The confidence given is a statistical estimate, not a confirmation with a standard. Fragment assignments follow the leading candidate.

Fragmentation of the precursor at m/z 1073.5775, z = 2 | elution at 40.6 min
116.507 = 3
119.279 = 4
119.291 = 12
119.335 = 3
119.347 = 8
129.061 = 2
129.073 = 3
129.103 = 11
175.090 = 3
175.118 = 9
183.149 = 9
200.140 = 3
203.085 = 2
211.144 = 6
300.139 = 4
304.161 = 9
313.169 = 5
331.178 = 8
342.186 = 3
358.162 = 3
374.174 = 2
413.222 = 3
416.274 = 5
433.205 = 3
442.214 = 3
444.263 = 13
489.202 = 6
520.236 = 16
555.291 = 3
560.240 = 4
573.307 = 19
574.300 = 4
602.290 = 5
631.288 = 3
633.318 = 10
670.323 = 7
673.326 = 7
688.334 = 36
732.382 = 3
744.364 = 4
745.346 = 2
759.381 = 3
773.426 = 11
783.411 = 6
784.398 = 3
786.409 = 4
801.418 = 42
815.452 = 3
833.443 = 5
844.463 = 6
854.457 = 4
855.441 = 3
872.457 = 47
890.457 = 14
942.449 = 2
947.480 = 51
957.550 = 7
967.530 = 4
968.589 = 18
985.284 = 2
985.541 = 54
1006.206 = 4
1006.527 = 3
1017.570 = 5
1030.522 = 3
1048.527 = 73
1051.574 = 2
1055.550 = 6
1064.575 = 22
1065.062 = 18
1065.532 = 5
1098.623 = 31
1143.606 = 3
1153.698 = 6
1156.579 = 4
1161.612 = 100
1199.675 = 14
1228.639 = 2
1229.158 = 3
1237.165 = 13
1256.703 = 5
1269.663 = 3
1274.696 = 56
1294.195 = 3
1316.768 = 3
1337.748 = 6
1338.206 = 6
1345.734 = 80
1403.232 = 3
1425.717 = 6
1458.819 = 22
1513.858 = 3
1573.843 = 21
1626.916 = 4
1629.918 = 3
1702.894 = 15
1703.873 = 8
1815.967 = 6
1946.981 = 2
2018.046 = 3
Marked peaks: y1 +R = 175.12, y2 +E = 304.16, y3 +E = 433.21, y4 +S = 520.24, y5 +I = 633.32, y6 +V = 732.38, y7 +T = 833.44, y8 +G = 890.46, y9 +G = 947.48, y10 +T = 1048.53, y11 +L = 1161.61, y12 +I = 1274.70, y13 +A = 1345.73, y14 +I = 1458.82, y15 +D = 1573.84, y16 +E = 1702.89, y17 +L = 1815.97, y19 +AM = 2018.05, b2 +KA = 200.14, b3 +M = 331.18, b4 +L = 444.26, b5 +E = 573.31, b6 +D = 688.33, b7 +I = 801.42, b8 +A = 872.46, b9 +I = 985.54, b10 +L = 1098.62, b11 +T = 1199.68, b12 +G = 1256.70, b16 = 1626.92, y10-H2O = 1030.52, y11-H2O = 1143.61, b3-H2O = 313.17, b5-H2O = 555.29, b6-H2O = 670.32, b7-H2O = 783.41, b7-NH3 = 784.40, b9-H2O = 967.53, a7 = 773.43, a8 = 844.46, a9 = 957.55, precursor-H2O++ = 1064.58, precursor-NH3++ = 1065.06, int AM-CO = 175.09, int AM = 203.09, int LED = 358.16, int MLE = 374.17, int MLED = 489.20
Hits:
* KAMLEDIAILTGGTVISEER (confidence 0.99)
Modified residues: none; Theoretical neutral mass: 2145.1351 Da; Precursor error: +2.5 ppm; Intensity explained: 78%; From protein: Chaperonin GroEL (groEL, F0RCC5); Residues: 286-305; Taxon: Cellulophaga lytica; Observed mass: 2145.140 Da; Order not shown by the fragments: none

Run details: The study's record names Cellulophaga lytica and Pseudosulfitobacter pseudonitzschiae. Experimental condition: material: cells from agar colonies; medium: RMAR agar (1.2% agar). Protease used: trypsin. MS/MS on Orbitrap Exploris 480, fragmentation by HCD.